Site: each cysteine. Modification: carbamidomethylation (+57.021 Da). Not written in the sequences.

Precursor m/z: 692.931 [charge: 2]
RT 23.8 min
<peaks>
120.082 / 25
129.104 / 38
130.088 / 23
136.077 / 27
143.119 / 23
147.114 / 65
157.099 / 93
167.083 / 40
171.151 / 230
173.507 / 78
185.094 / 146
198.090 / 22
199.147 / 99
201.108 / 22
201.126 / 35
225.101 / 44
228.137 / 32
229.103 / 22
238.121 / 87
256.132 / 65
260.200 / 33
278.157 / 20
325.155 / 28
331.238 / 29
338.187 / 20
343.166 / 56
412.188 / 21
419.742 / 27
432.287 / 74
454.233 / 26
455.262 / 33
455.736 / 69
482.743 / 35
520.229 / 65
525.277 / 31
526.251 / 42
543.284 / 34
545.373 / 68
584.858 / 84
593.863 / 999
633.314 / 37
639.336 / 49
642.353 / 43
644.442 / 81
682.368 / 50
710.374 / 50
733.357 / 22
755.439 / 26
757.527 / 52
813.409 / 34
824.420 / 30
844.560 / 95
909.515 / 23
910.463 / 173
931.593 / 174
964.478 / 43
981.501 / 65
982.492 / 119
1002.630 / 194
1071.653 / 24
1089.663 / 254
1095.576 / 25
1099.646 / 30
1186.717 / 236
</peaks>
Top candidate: VVPSASSLVITALK (prob. 0.99)
Modified residues: none
Chemical formula: C63H113N15O19
Monoisotopic mass: 1383.8337 Da
Explained intensity: 69%
Cleavages seen: 12 of 13
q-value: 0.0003
Source protein: Large ribosomal subunit protein uL11A (RPL12A, P0CX53)
Protein's organism: Saccharomyces cerevisiae
Neutral mass: 1383.847 Da
Residues the ladder does not order: none
Fragment annotation:
<peaks>
120.082 / 25 (none)
129.104 / 38 (y1-H2O+)
130.088 / 23 (y1-NH3+)
136.077 / 27 (none)
143.119 / 23 (none)
147.114 / 65 (y1+)
157.099 / 93 (PS-CO internal)
167.083 / 40 (PS-H2O internal)
171.151 / 230 (a2+)
173.507 / 78 (none)
185.094 / 146 (PS internal)
198.090 / 22 (none)
199.147 / 99 (b2+)
201.108 / 22 (none)
201.126 / 35 (SL internal)
225.101 / 44 (none)
228.137 / 32 (none)
229.103 / 22 (none)
238.121 / 87 (PSA-H2O internal)
256.132 / 65 (PSA internal)
260.200 / 33 (y2+)
278.157 / 20 (none)
325.155 / 28 (none)
331.238 / 29 (y3+)
338.187 / 20 (none)
343.166 / 56 (PSAS internal)
412.188 / 21 (none)
419.742 / 27 (none)
432.287 / 74 (y4+)
454.233 / 26 (none)
455.262 / 33 (none)
455.736 / 69 (none)
482.743 / 35 (none)
520.229 / 65 (none)
525.277 / 31 (none)
526.251 / 42 (none)
543.284 / 34 (PSASSL internal)
545.373 / 68 (y5+)
584.858 / 84 (y12-H2O++)
593.863 / 999 (y12++)
633.314 / 37 (none)
639.336 / 49 (none)
642.353 / 43 (none)
644.442 / 81 (y6+)
682.368 / 50 (none)
710.374 / 50 (none)
733.357 / 22 (none)
755.439 / 26 (none)
757.527 / 52 (y7+)
813.409 / 34 (none)
824.420 / 30 (none)
844.560 / 95 (y8+)
909.515 / 23 (none)
910.463 / 173 (none)
931.593 / 174 (y9+)
964.478 / 43 (none)
981.501 / 65 (none)
982.492 / 119 (none)
1002.630 / 194 (y10+)
1071.653 / 24 (y11-H2O+)
1089.663 / 254 (y11+)
1095.576 / 25 (none)
1099.646 / 30 (none)
1186.717 / 236 (y12+)
</peaks>

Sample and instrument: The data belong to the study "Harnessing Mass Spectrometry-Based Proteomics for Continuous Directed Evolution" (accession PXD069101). This one is from Saccharomyces cerevisiae. Yeast OrthoRep populations carrying the Arabidopsis methionine synthases AtMS1 or AtMS2 were continuously evolved under rising selenomethionine in methionine-free medium. Label-free untargeted proteomics compared evolved with unevolved (starter) populations of each enzyme to assess target enzyme abundance and host methionine metabolic adaptation. Recorded for this sample: method: nano C18 LC, Orbitrap Fusion DDA, label-free. Cleavage enzyme: trypsin. Fragmentation | HCD.